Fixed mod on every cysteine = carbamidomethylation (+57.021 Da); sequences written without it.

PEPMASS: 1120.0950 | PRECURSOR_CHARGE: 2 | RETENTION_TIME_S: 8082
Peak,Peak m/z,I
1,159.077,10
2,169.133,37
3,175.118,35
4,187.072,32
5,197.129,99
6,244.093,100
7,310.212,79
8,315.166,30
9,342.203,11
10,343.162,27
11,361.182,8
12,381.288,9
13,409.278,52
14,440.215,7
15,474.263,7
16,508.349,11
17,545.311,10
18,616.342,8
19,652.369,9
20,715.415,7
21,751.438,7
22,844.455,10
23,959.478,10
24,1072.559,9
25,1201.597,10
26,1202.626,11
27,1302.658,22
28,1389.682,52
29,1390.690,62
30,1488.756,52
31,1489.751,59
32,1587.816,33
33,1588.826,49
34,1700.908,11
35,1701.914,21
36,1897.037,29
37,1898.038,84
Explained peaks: 175.118 [y1 +R], 361.182 [y3 +AD], 474.263 [y4 +L], 545.311 [y5 +A], 616.342 [y6 +A], 715.415 [y7 +V], 844.455 [y8 +E], 959.478 [y9 +D], 1072.559 [y10 +L], 1201.597 [y11 +E], 1302.658 [y12 +T], 1389.682 [y13 +S], 1488.756 [y14 +V], 1587.816 [y15 +V], 1700.908 [y16 +I], 1897.037 [y18 +PV], 187.072 [b2 +DA], 244.093 [b3 +G], 343.162 [b4 +V], 440.215 [b5 +P], 652.369 [b7 +VI], 751.438 [b8 +V], 159.077 [a2], 315.166 [a4], 169.133 [int. VP-CO], 197.129 [int. VP], 310.212 [int. PVI], 409.278 [int. VPVI], 508.349 [int. PVIVV], 1390.690 [y13 13C], 1489.751 [y14 13C], 1588.826 [y15 13C], 1701.914 [y16 13C]
Match: DAGVPVIVVSTELDEVAALADR [0.99]
Chemical formula: C97H163N25O35 | Calculated monoisotopic mass: 2238.1743 Da | Precursor error: +0.5 ppm | Share of listed intensity explained: 90% | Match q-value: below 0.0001

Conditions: The biological source of the sample is Microbacterium sp. The sample: strain: HG3. Protein digestion was performed with trypsin. Acquisition instrument: Q Exactive HF.